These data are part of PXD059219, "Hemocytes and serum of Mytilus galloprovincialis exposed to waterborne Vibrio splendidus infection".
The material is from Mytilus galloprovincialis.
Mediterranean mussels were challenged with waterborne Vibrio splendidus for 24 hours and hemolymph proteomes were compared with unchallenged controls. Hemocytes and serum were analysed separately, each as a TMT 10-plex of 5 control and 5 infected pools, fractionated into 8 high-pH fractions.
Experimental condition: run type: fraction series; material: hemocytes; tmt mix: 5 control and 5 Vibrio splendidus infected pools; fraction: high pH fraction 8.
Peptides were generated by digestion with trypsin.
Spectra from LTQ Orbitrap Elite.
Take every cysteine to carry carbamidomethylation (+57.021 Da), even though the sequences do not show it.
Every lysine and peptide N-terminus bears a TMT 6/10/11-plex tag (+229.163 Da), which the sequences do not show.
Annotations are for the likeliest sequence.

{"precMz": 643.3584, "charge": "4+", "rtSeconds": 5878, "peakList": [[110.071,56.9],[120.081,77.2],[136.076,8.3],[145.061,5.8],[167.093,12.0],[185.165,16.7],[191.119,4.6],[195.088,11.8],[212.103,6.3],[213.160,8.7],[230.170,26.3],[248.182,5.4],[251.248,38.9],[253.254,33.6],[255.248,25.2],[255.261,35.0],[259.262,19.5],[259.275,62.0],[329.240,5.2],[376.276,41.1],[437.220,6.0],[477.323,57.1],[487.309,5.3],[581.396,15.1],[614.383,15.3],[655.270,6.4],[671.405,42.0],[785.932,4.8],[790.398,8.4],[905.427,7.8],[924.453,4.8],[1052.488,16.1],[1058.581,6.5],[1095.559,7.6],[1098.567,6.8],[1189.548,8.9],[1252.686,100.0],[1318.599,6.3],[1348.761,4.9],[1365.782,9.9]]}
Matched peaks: 110.071 imm(H), 120.081 imm(F), 145.061 int(GS), 167.093 int(GH-CO), 195.088 int(GH), 212.103 int(PGG), 230.170 whole tag, 329.240 b1, 376.276 y1, 477.323 y2, 581.396 b3-NH3, 614.383 y3, 671.405 y4, 1058.581 y9, 1252.686 b11, 1365.782 b12
Top candidate: VLRPPGGGSSDIFGSGSVGHTK
Probability correct: 90%
Elemental formula: C107[13C]8H186N30[15N]2O34 | Monoisotopic mass: 2569.4018 Da | Precursor error: +1.0 ppm | Share of listed intensity explained: 58% | Backbone bonds with an ion: 8 of 21 | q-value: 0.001 | Species: Mytilus galloprovincialis